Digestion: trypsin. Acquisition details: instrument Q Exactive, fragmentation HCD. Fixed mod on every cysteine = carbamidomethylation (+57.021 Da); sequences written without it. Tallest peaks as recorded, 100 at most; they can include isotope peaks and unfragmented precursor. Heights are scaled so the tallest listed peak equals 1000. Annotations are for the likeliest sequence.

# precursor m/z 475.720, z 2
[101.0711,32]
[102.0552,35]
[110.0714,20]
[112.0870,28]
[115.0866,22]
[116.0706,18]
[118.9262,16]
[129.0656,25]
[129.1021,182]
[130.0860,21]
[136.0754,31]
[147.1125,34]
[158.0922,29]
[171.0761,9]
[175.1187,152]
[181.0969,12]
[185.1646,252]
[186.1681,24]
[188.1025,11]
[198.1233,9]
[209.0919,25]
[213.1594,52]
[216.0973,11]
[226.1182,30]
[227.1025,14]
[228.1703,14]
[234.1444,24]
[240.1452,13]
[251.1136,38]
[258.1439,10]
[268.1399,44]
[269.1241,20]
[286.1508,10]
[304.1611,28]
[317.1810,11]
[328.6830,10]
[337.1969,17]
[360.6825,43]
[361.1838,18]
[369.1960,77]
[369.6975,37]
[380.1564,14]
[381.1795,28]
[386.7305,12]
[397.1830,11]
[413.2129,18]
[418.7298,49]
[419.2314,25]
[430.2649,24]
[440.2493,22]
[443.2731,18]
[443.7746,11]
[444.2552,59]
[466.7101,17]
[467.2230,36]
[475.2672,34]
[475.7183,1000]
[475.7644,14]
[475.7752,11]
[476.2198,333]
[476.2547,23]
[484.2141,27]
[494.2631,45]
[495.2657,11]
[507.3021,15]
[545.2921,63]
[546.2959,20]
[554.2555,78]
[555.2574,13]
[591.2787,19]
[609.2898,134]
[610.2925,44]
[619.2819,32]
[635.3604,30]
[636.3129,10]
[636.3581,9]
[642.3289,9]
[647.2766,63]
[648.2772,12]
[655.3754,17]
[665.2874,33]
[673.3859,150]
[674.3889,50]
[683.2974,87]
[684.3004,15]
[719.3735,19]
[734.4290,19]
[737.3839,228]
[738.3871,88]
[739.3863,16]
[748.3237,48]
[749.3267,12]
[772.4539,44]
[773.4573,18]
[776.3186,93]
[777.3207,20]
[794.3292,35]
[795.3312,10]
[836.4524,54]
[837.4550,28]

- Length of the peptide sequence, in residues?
  It has 7 residues.

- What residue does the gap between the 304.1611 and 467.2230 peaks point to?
  Spacing 163.0619 -> tyrosine (Y), residue mass 163.0633.

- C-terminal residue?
  That is arginine (R).

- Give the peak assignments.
  y1 +R (175.1187), y2 +E (304.1611), y3 +Y (467.2230), y4 +S (554.2555), y5 +E (683.2974), b2 +(pyro)-QR (268.1399), b3 +E (397.1830), b4 +S (484.2141), b5 +Y (647.2766), b6 +E (776.3186), y1-NH3 (158.0922), y2-H2O (286.1508), y5-H2O (665.2874), b2-NH3 (251.1136), b3-NH3 (380.1564), a2 (240.1452), a5 (619.2819), a6 (748.3237), prec-H2O++ (466.7101), prec++ (475.7183), imm Q (101.0711), imm E (102.0552), imm R-NH3 (112.0870), imm Y (136.0754), prec++ M+1 (476.2198), y4 M+1 (555.2574), b5 M+1 (648.2772), y5 M+1 (684.3004), a6 M+1 (749.3267), b6 M+1 (777.3207)

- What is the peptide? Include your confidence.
  #1 (pyro)-QRESYER | 99%
Another precursor seems to contribute: IVKDLM(ox)SK/2 at m/z 475.27, with y1 (147.1125), b2 (213.1594), y2 (234.1444), y3 (381.1795), y4 (494.2631), y5 (609.2898), y6 (737.3839), y7 (836.4524)